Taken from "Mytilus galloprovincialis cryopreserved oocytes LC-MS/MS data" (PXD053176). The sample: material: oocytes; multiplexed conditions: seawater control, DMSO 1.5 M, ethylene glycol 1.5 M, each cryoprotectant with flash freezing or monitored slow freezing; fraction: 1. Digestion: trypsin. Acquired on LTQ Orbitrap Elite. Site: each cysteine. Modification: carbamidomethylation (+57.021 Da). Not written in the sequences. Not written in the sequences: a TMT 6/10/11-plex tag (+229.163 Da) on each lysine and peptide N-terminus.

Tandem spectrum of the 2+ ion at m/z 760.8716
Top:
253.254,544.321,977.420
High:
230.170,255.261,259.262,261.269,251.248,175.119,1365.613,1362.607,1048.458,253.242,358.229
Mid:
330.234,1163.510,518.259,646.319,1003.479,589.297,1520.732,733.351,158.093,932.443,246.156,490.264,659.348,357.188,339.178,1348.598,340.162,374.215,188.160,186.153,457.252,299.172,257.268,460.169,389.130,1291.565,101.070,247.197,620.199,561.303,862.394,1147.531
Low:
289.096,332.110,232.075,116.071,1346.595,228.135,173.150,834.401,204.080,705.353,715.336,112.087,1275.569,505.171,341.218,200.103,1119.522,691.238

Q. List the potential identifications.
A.
1) QCAGSEDAVQAR: 0.99

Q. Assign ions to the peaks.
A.
y1: 175.119
y2: 246.156
y3: 374.215
y5: 544.321
y6: 659.348
y9: 932.443
y10: 1003.479
y11: 1163.510
b1: 358.229
b2: 518.259
b3: 589.297
b4: 646.319
b5: 733.351
b6: 862.394
b7: 977.420
b8: 1048.458
b9: 1147.531
y1-NH3: 158.093
y3-NH3: 357.188
b5-H2O: 715.336
a1: 330.234
a2: 490.264
a3: 561.303
a5: 705.353
a6: 834.401
precursor: 1520.732
int QA: 200.103
int CA-CO: 204.080
int VQ: 228.135
int CA: 232.075
int CAG: 289.096
int AVQ: 299.172
int SED: 332.110
int GSED: 389.130
Q immonium: 101.070
R-NH3 immonium: 112.087
cleaved tag: 230.170